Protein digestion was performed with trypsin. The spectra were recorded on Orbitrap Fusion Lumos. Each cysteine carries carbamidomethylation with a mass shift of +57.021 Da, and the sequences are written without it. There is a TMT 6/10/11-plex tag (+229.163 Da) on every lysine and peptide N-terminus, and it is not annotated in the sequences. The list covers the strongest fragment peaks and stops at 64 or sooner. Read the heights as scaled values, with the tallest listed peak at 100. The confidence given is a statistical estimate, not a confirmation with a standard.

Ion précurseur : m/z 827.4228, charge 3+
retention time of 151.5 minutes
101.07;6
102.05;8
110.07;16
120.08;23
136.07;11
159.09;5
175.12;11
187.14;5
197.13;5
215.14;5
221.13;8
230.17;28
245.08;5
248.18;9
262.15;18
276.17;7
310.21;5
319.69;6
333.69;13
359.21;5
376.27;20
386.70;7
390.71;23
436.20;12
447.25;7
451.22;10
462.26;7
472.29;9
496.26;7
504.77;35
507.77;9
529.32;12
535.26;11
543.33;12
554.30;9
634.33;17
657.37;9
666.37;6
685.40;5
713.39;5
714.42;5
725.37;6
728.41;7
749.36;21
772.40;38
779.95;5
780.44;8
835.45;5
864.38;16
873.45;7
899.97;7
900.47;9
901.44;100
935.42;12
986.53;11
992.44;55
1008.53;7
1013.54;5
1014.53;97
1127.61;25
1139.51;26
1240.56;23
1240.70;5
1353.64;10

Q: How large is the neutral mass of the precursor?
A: 2479.247 Da. Working: subtract the proton mass 1.00728 from the m/z, then multiply by 3.

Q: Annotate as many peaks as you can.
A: 102.05 is immonium E | 120.08 is immonium F | 175.12 is y1 | 187.14 is int LT-CO | 197.13 is int LT-H2O | 215.14 is int LT | 230.17 is whole tag | 245.08 is int DE | 276.17 is y2 | 359.21 is b1 | 436.20 is y3 | 472.29 is b2 | 535.26 is y4 | 543.33 is b3 | 634.33 is y5 | 657.37 is b4 | 749.36 is y6 | 772.40 is b5 | 864.38 is y7 | 873.45 is a6 | 901.44 is b6 | 935.42 is y8 | 986.53 is a7 | 992.44 is y9 | 1014.53 is b7 | 1127.61 is b8 | 1139.51 is y10 | 1240.56 is y11 | 1240.70 is b9 | 1353.64 is y12

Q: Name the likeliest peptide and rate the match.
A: ELANDELILTFGADDVVCTR, probability 99%

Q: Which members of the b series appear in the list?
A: b1, b2, b3, b4, b5, b6, b7, b8 and b9.